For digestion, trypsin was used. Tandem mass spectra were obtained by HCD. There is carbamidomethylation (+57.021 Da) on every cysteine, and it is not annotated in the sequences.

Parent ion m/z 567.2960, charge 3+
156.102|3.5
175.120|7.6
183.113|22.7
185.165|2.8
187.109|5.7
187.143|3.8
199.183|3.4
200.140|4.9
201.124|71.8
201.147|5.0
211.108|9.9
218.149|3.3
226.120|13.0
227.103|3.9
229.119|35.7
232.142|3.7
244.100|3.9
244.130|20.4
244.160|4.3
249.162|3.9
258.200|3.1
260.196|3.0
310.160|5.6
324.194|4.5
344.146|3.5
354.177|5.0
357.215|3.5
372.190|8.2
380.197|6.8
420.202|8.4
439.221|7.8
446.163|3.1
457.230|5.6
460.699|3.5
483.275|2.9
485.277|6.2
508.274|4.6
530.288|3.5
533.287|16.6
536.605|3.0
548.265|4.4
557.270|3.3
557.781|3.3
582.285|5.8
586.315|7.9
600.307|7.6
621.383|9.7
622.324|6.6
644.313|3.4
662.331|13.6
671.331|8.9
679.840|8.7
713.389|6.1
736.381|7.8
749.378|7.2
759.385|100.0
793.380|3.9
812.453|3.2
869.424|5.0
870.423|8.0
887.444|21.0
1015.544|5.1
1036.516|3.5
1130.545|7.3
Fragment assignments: {"175.12": "y1 +R", "420.20": "y3 +MN", "533.29": "y4 +L", "662.33": "y5 +E", "759.39": "y6 +P", "380.20": "y6^2", "887.44": "y7 +Q", "1015.54": "y8 +K", "508.27": "y8^2", "1130.55": "y9 +D", "622.32": "y10^2 +I", "679.84": "y11^2 +D", "736.38": "y12^2 +I", "229.12": "b2 +EV", "457.23": "b4 +ID", "644.31": "y5-H2O", "869.42": "y7-H2O", "870.42": "y7-NH3", "557.27": "y9-NH3^2", "671.33": "y11-NH3^2", "211.11": "b2-H2O", "324.19": "b3-H2O", "439.22": "b4-H2O", "201.12": "a2", "226.12": "int(QP)", "227.10": "int(PE)", "244.13": "int(DK)", "344.15": "int(DID)", "357.22": "int(IDK)", "372.19": "int(DKQ)"}
Shortlist:
  EVIDIDKQPELMNR	99%
Elemental formula: C72H122N20O25S; Theoretical neutral mass: 1698.8611 Da; Precursor error: +3.0 ppm; Share of listed intensity explained: 71%; Bonds covered: 11 of 13; Residues whose order the peaks leave open: E1-V2, M12-N13